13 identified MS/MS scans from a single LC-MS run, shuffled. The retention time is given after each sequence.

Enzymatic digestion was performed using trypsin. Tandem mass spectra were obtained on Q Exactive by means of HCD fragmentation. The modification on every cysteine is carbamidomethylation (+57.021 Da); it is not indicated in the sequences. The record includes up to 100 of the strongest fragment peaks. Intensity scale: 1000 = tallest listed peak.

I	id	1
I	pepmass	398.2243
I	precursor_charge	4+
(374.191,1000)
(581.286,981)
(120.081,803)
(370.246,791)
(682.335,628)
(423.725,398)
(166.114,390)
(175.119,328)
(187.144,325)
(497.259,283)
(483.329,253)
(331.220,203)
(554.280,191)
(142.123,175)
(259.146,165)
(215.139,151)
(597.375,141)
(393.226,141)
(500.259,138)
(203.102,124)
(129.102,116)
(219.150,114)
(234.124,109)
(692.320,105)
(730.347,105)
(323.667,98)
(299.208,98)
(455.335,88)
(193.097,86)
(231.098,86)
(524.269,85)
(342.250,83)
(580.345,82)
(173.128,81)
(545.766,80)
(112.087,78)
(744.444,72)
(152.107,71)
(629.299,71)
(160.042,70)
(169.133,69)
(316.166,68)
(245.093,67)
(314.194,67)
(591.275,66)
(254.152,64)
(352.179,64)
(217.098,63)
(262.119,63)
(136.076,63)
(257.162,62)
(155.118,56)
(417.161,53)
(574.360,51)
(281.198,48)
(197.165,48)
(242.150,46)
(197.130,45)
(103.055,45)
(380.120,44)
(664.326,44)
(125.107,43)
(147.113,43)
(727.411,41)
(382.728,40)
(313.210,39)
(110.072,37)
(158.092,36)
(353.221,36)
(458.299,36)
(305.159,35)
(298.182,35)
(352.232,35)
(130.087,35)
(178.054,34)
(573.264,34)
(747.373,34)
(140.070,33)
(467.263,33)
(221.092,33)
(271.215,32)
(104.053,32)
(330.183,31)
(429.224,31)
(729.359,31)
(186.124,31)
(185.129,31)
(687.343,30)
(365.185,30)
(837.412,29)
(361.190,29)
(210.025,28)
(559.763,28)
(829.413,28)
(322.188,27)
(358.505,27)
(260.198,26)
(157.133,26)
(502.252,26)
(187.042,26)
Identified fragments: 175.119 -> y1 | 331.220 -> y2 | 166.114 -> y2++ | 259.146 -> y4++ | 323.667 -> y5++ | 747.373 -> y6 | 374.191 -> y6++ | 423.725 -> y7++ | 497.259 -> y8++ | 554.280 -> y9++ | 186.124 -> b2 | 299.208 -> b3 | 370.246 -> b4 | 483.329 -> b5 | 597.375 -> b6 | 744.444 -> b7 | 158.092 -> y1-NH3 | 313.210 -> y2-H2O | 314.194 -> y2-NH3 | 429.224 -> y3-NH3 | 500.259 -> y4-NH3 | 629.299 -> y5-NH3 | 729.359 -> y6-H2O | 730.347 -> y6-NH3 | 365.185 -> y6-H2O++ | 829.413 -> y7-NH3 | 545.766 -> y9-NH3++ | 281.198 -> b3-H2O | 352.232 -> b4-H2O | 353.221 -> b4-NH3 | 580.345 -> b6-NH3 | 727.411 -> b7-NH3 | 271.215 -> a3 | 342.250 -> a4 | 455.335 -> a5 | 157.133 -> int(IA-CO) | 185.129 -> int(IA) | 203.102 -> int(TE-CO) | 231.098 -> int(TE) | 234.124 -> int(NF-CO) | 242.150 -> int(GIA) | 262.119 -> int(NF) | 361.190 -> int(NFV) | 417.161 -> int(TEAD) | 112.087 -> imm(R-NH3) | 120.081 -> imm(F)
Peptide: KGIAINFVTEADRR (almost certain)
RT: 38.8 min

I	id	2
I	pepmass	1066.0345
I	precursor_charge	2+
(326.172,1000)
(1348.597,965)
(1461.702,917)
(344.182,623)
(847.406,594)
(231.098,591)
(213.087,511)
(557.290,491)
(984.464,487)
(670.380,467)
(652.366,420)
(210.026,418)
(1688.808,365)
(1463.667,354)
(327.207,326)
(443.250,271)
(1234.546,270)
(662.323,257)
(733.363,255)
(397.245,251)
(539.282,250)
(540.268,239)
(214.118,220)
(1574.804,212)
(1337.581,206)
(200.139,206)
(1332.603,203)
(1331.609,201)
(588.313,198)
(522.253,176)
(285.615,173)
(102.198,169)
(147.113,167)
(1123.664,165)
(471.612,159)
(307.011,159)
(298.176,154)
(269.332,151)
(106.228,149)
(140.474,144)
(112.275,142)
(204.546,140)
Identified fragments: 147.113 -> y1 | 662.323 -> y5 | 733.363 -> y6 | 847.406 -> y7 | 984.464 -> y8 | 1234.546 -> y10 | 1348.597 -> y11 | 1461.702 -> y12 | 1574.804 -> y13 | 1688.808 -> y14 | 231.098 -> b2 | 344.182 -> b3 | 443.250 -> b4 | 557.290 -> b5 | 670.380 -> b6 | 213.087 -> b2-H2O | 326.172 -> b3-H2O | 539.282 -> b5-H2O | 540.268 -> b5-NH3 | 652.366 -> b6-H2O | 214.118 -> int(VN)
Peptide: ETIVNIINSYHNACQNLK (almost certain)
RT: 49.8 min

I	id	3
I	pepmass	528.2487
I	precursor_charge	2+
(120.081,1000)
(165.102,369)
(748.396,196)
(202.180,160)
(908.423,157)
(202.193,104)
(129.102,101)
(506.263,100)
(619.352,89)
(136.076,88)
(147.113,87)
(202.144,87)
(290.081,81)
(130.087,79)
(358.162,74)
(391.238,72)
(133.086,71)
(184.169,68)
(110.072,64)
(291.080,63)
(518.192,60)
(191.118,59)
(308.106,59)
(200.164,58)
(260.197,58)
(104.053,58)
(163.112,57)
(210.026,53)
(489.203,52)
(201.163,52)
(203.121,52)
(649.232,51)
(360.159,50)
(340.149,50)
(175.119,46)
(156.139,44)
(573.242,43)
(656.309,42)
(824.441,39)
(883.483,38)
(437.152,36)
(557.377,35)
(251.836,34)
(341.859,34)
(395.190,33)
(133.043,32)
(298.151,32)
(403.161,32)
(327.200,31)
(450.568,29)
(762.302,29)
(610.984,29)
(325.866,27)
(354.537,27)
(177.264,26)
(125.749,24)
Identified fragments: 147.113 -> y1 | 260.197 -> y2 | 391.238 -> y3 | 506.263 -> y4 | 619.352 -> y5 | 748.396 -> y6 | 908.423 -> y7 | 308.106 -> b2 | 437.152 -> b3 | 129.102 -> y1-H2O | 130.087 -> y1-NH3 | 290.081 -> int(CE) | 340.149 -> int(EID-H2O) | 358.162 -> int(EID) | 360.159 -> int(IDM) | 489.203 -> int(EIDM) | 518.192 -> int(CEID) | 104.053 -> imm(M) | 120.081 -> imm(F) | 133.043 -> imm(C(cam))
Peptide: FCEIDMIK (almost certain)
RT: 45.3 min

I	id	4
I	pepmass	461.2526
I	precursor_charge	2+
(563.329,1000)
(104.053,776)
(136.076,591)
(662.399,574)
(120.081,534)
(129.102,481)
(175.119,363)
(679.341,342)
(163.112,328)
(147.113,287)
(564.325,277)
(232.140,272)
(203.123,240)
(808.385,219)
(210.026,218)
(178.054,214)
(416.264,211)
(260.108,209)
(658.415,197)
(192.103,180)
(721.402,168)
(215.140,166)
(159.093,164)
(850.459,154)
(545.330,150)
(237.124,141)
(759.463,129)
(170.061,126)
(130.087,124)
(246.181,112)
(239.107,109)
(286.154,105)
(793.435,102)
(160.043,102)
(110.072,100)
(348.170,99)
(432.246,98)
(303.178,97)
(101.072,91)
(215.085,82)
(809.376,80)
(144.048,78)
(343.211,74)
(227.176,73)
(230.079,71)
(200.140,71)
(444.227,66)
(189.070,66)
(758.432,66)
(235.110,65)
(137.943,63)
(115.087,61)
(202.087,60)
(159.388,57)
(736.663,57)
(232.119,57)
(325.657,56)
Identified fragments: 175.119 -> y1 | 303.178 -> y2 | 416.264 -> y3 | 563.329 -> y4 | 662.399 -> y5 | 793.435 -> y6 | 850.459 -> y7 | 260.108 -> b3 | 286.154 -> y2-NH3 | 101.072 -> a2 | 104.053 -> imm(M) | 120.081 -> imm(F)
Peptide: AGMVFLQR (almost certain)
RT: 44.2 min

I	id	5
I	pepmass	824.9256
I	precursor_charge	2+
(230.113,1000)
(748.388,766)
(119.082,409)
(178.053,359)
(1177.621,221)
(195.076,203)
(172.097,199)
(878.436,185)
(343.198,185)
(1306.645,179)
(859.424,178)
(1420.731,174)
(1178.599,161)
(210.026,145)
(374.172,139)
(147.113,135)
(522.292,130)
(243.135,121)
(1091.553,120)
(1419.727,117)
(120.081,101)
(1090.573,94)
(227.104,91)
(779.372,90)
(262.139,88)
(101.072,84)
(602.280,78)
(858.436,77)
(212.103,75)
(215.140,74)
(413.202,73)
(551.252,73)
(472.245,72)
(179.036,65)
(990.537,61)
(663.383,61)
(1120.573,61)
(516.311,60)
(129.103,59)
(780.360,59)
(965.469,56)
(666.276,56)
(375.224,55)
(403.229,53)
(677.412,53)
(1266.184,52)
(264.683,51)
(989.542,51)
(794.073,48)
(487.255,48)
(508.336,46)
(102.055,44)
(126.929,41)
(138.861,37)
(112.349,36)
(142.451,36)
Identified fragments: 147.113 -> y1 | 262.139 -> y2 | 375.224 -> y3 | 522.292 -> y4 | 748.388 -> y6 | 989.542 -> y8 | 1090.573 -> y9 | 1177.621 -> y10 | 1306.645 -> y11 | 1419.727 -> y12 | 230.113 -> b2 | 343.198 -> b3 | 472.245 -> b4 | 129.103 -> y1-H2O | 858.436 -> y7-H2O | 859.424 -> y7-NH3 | 212.103 -> b2-H2O | 215.140 -> int(TL) | 227.104 -> int(PE) | 243.135 -> int(LE) | 374.172 -> int(PEF) | 487.255 -> int(PEFI) | 602.280 -> int(PEFID) | 101.072 -> imm(Q) | 102.055 -> imm(E) | 120.081 -> imm(F) | 990.537 -> y8 iso1 | 1420.731 -> y12 iso1
Peptide: TQLESTLQPEFIDK (almost certain)
RT: 48.4 min

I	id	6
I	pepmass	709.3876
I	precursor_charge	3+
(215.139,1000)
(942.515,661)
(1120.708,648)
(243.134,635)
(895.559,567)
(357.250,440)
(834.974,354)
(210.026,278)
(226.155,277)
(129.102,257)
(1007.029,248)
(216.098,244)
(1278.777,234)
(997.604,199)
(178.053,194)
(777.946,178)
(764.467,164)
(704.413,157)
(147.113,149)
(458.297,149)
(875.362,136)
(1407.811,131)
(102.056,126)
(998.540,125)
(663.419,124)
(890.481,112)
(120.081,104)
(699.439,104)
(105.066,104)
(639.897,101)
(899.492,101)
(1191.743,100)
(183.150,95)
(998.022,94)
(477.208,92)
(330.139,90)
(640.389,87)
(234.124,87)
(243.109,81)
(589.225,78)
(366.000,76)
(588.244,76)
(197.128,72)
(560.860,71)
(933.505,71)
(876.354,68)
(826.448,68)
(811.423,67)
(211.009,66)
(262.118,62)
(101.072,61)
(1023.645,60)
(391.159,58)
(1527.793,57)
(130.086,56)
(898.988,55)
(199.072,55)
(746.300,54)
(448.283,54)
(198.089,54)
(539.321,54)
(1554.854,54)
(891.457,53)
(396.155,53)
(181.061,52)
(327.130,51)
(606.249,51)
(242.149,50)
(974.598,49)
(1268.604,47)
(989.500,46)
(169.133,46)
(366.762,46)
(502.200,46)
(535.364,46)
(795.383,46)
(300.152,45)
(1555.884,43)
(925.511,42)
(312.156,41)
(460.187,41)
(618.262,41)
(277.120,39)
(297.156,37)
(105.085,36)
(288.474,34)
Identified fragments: 147.113 -> y1 | 357.250 -> y3 | 458.297 -> y4 | 699.439 -> y6 | 895.559 -> y8 | 448.283 -> y8++ | 1023.645 -> y9 | 1120.708 -> y10 | 560.860 -> y10++ | 1191.743 -> y11 | 1278.777 -> y12 | 639.897 -> y12++ | 1407.811 -> y13 | 704.413 -> y13++ | 777.946 -> y14++ | 834.974 -> y15++ | 942.515 -> y17++ | 1007.029 -> y18++ | 243.134 -> b2 | 129.102 -> y1-H2O | 130.086 -> y1-NH3 | 826.448 -> y15-NH3++ | 890.481 -> y16-NH3++ | 933.505 -> y17-H2O++ | 998.022 -> y18-H2O++ | 312.156 -> b3-H2O | 215.139 -> a2 | 169.133 -> int(PV-CO) | 197.128 -> int(PV) | 198.089 -> int(SQ-H2O) | 216.098 -> int(SQ) | 226.155 -> int(PK) | 234.124 -> int(NF-CO) | 242.149 -> int(LQ) | 243.109 -> int(QN) | 262.118 -> int(NF) | 277.120 -> int(FE) | 330.139 -> int(SQN) | 391.159 -> int(NFE) | 477.208 -> int(SQNF) | 539.321 -> int(PVLQT) | 663.419 -> int(PKPVLQ) | 101.072 -> imm(Q) | 102.056 -> imm(E) | 120.081 -> imm(F)
Peptide: IESQNFESAPKPVLQTPIK (almost certain)
RT: 42.7 min

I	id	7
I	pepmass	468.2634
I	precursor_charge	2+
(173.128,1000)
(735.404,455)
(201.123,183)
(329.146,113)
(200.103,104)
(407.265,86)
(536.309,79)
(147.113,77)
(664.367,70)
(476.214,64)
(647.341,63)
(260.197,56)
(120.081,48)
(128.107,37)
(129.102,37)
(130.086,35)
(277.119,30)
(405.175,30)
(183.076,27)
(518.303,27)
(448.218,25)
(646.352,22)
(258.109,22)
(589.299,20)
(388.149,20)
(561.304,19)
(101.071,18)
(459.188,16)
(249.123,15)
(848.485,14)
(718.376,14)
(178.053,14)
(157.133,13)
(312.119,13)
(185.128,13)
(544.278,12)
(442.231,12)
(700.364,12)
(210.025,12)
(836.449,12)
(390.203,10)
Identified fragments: 147.113 -> y1 | 260.197 -> y2 | 407.265 -> y3 | 536.309 -> y4 | 664.367 -> y5 | 735.404 -> y6 | 848.485 -> y7 | 201.123 -> b2 | 129.102 -> y1-H2O | 130.086 -> y1-NH3 | 518.303 -> y4-H2O | 646.352 -> y5-H2O | 647.341 -> y5-NH3 | 718.376 -> y6-NH3 | 173.128 -> a2 | 157.133 -> int(LA-CO) | 185.128 -> int(LA) | 200.103 -> int(AQ) | 249.123 -> int(EF-CO) | 258.109 -> int(QE) | 277.119 -> int(EF) | 329.146 -> int(AQE) | 390.203 -> int(EFL) | 405.175 -> int(QEF) | 442.231 -> int(LAQE) | 476.214 -> int(AQEF) | 101.071 -> imm(Q) | 120.081 -> imm(F)
Peptide: SLAQEFLK (almost certain)
RT: 45.9 min

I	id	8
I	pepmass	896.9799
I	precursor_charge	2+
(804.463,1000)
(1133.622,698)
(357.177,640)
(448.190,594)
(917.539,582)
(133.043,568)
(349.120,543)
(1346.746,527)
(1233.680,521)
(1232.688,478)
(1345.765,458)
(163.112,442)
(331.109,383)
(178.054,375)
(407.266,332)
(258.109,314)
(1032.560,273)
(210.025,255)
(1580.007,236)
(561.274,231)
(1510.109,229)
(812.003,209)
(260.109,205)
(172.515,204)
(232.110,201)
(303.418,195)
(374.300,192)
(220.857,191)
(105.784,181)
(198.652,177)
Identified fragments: 407.266 -> y3 | 804.463 -> y7 | 917.539 -> y8 | 1032.560 -> y9 | 1133.622 -> y10 | 1232.688 -> y11 | 1345.765 -> y12 | 349.120 -> b3 | 448.190 -> b4 | 561.274 -> b5 | 331.109 -> b3-H2O | 232.110 -> int(CV-CO) | 260.109 -> int(CV) | 133.043 -> imm(C(cam))
Peptide: STCVIVTDLPSNVFLK (almost certain)
RT: 57.6 min

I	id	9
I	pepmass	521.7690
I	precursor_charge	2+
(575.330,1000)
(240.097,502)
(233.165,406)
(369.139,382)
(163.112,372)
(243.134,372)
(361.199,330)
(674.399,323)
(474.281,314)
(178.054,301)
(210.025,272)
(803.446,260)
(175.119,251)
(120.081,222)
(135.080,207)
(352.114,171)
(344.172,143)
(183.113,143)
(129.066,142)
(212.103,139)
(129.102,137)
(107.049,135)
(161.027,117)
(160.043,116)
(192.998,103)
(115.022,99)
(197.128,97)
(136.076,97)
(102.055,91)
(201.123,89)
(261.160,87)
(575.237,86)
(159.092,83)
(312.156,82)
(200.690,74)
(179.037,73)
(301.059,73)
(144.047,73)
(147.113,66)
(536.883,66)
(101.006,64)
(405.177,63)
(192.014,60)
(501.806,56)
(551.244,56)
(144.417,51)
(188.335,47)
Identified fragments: 175.119 -> y1 | 361.199 -> y2 | 474.281 -> y3 | 575.330 -> y4 | 674.399 -> y5 | 803.446 -> y6 | 240.097 -> b2 | 369.139 -> b3 | 344.172 -> y2-NH3 | 352.114 -> b3-NH3 | 551.244 -> b5-H2O | 212.103 -> a2 | 183.113 -> int(VT-H2O) | 201.123 -> int(VT) | 102.055 -> imm(E) | 159.092 -> imm(W)
Peptide: [-17.0265]-QQEVTLWR (almost certain)
RT: 54.8 min

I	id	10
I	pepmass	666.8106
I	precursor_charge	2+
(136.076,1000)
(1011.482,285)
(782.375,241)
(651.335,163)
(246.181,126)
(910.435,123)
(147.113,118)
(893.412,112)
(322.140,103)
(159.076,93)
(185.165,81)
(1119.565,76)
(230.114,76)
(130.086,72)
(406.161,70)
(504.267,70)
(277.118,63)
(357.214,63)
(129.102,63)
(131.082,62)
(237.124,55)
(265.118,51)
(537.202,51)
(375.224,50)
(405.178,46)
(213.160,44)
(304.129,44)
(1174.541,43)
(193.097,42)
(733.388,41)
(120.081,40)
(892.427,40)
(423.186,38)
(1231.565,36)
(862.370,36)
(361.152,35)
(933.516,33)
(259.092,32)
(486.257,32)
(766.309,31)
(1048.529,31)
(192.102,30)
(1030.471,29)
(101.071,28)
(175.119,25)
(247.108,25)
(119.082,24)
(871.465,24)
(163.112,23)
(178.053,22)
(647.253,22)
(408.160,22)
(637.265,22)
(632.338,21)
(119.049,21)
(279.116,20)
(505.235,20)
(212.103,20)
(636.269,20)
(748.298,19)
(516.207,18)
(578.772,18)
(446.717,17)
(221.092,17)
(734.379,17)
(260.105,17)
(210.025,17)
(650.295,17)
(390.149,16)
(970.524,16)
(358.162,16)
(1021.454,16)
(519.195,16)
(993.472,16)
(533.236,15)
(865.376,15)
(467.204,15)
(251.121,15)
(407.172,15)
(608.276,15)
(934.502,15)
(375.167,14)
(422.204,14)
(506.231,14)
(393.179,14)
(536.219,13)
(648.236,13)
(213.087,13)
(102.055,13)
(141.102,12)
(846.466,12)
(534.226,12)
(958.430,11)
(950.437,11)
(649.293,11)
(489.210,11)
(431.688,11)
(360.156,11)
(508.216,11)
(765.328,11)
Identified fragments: 147.113 -> y1 | 246.181 -> y2 | 375.224 -> y3 | 504.267 -> y4 | 651.335 -> y5 | 782.375 -> y6 | 910.435 -> y7 | 1011.482 -> y8 | 1174.541 -> y9 | 1231.565 -> y10 | 159.076 -> b2 | 322.140 -> b3 | 423.186 -> b4 | 129.102 -> y1-H2O | 130.086 -> y1-NH3 | 357.214 -> y3-H2O | 486.257 -> y4-H2O | 892.427 -> y7-H2O | 893.412 -> y7-NH3 | 446.717 -> y7-H2O++ | 993.472 -> y8-H2O | 578.772 -> y9-H2O++ | 304.129 -> b3-H2O | 405.178 -> b4-H2O | 533.236 -> b5-H2O | 131.082 -> a2 | 193.097 -> int(GY-CO) | 212.103 -> int(TQ-H2O) | 221.092 -> int(GY) | 230.114 -> int(TQ) | 237.124 -> int(YT-CO) | 247.108 -> int(YT-H2O) | 251.121 -> int(MF-CO) | 259.092 -> int(EE) | 260.105 -> int(QM) | 265.118 -> int(YT) | 277.118 -> int(FE) | 279.116 -> int(MF) | 358.162 -> int(EEV) | 361.152 -> int(TQM) | 375.167 -> int(YTQ-H2O) | 390.149 -> int(MFE-H2O) | 393.179 -> int(YTQ) | 406.161 -> int(FEE) | 408.160 -> int(MFE) | 536.219 -> int(QMFE) | 537.202 -> int(MFEE) | 101.071 -> imm(Q) | 102.055 -> imm(E) | 120.081 -> imm(F) | 136.076 -> imm(Y)
Peptide: TGYTQMFEEVK (almost certain)
RT: 46.1 min

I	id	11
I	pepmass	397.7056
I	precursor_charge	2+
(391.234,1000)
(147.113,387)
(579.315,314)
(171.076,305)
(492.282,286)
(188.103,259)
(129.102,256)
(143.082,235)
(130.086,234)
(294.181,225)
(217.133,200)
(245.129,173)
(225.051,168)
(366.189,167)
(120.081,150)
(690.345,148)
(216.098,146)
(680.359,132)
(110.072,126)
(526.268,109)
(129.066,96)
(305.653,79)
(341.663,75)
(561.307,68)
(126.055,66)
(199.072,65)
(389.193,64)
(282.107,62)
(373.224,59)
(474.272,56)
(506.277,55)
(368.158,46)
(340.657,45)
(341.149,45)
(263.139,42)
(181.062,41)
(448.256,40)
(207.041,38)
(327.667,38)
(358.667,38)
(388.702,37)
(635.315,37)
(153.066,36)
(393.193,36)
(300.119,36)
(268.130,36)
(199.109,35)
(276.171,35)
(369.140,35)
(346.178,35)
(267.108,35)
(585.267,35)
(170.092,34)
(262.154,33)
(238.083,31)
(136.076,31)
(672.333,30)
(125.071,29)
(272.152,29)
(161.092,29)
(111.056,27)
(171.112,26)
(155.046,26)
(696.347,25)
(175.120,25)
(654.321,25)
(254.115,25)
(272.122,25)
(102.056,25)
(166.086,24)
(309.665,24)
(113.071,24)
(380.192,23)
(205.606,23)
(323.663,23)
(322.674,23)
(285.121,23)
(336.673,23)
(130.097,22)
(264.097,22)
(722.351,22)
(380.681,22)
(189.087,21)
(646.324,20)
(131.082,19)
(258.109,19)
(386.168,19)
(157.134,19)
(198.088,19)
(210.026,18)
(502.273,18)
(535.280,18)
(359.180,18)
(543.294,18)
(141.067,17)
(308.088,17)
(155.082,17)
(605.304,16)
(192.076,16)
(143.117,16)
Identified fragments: 147.113 -> y1 | 294.181 -> y2 | 391.234 -> y3 | 492.282 -> y4 | 579.315 -> y5 | 680.359 -> y6 | 216.098 -> b2 | 129.102 -> y1-H2O | 130.086 -> y1-NH3 | 276.171 -> y2-H2O | 373.224 -> y3-H2O | 474.272 -> y4-H2O | 561.307 -> y5-H2O | 198.088 -> b2-H2O | 199.072 -> b2-NH3 | 285.121 -> b3-H2O | 386.168 -> b4-H2O | 188.103 -> a2 | 388.702 -> parent-H2O++ | 389.193 -> parent-NH3++ | 161.092 -> int(TS-CO) | 171.076 -> int(TS-H2O) | 171.112 -> int(TP-CO) | 189.087 -> int(TS) | 199.109 -> int(TP) | 217.133 -> int(PF-CO) | 245.129 -> int(PF) | 346.178 -> int(TPF) | 120.081 -> imm(F)
Peptide: NTSTPFK (almost certain)
RT: 29.9 min

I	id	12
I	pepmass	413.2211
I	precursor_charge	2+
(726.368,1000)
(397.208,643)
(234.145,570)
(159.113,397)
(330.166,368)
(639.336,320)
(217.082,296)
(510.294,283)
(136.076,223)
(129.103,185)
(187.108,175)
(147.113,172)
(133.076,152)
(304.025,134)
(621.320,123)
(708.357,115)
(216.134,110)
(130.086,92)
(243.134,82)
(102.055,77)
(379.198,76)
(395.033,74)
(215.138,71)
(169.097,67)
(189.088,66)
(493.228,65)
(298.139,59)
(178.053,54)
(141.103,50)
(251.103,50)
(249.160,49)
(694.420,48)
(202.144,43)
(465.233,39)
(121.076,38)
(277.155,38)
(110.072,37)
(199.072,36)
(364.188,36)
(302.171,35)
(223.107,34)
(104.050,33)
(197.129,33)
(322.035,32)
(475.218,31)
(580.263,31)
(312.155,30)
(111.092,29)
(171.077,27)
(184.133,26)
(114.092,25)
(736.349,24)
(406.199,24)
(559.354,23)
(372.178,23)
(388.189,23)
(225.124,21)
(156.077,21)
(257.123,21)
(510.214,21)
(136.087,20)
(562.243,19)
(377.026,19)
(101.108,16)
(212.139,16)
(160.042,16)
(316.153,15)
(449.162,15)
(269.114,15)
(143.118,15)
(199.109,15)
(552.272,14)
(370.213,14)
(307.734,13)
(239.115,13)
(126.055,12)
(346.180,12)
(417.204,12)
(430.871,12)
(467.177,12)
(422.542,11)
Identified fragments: 147.113 -> y1 | 234.145 -> y2 | 397.208 -> y3 | 510.294 -> y4 | 639.336 -> y5 | 726.368 -> y6 | 187.108 -> b2 | 316.153 -> b3 | 129.103 -> y1-H2O | 130.086 -> y1-NH3 | 216.134 -> y2-H2O | 379.198 -> y3-H2O | 621.320 -> y5-H2O | 708.357 -> y6-H2O | 169.097 -> b2-H2O | 298.139 -> b3-H2O | 159.113 -> a2 | 189.088 -> int(SE-CO) | 199.072 -> int(SE-H2O) | 215.138 -> int(EI-CO) | 217.082 -> int(SE) | 223.107 -> int(YS-CO) | 225.124 -> int(EI-H2O) | 243.134 -> int(EI) | 249.160 -> int(IY-CO) | 251.103 -> int(YS) | 277.155 -> int(IY) | 312.155 -> int(SEI-H2O) | 330.166 -> int(SEI) | 364.188 -> int(IYS) | 388.189 -> int(EIY-H2O) | 406.199 -> int(EIY) | 493.228 -> int(SEIY) | 101.108 -> imm(K) | 102.055 -> imm(E) | 136.076 -> imm(Y)
Peptide: VSEIYSK (almost certain)
RT: 29.7 min

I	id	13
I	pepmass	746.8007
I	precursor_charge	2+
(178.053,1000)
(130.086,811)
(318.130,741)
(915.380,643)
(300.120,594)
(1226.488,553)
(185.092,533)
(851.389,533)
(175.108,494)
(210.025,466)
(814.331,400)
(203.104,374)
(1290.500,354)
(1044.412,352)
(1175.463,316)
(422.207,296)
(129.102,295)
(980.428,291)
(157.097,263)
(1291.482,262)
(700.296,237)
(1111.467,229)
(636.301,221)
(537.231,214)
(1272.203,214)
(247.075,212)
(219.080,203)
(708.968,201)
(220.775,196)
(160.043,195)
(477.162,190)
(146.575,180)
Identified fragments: 422.207 -> y4 | 537.231 -> y5 | 700.296 -> y6 | 814.331 -> y7 | 915.380 -> y8 | 1044.412 -> y9 | 1175.463 -> y10 | 1290.500 -> y11 | 203.104 -> b2 | 318.130 -> b3 | 129.102 -> y1-H2O | 130.086 -> y1-NH3 | 636.301 -> y6-CH4SO | 851.389 -> y8-CH4SO | 980.428 -> y9-CH4SO | 1111.467 -> y10-CH4SO | 1226.488 -> y11-CH4SO | 185.092 -> b2-H2O | 300.120 -> b3-H2O | 175.108 -> a2 | 219.080 -> int(DM-CO) | 247.075 -> int(DM) | 477.162 -> int(TDME)
Peptide: TTDMETNYDM[+15.9949]GAK (almost certain)
RT: 31.6 min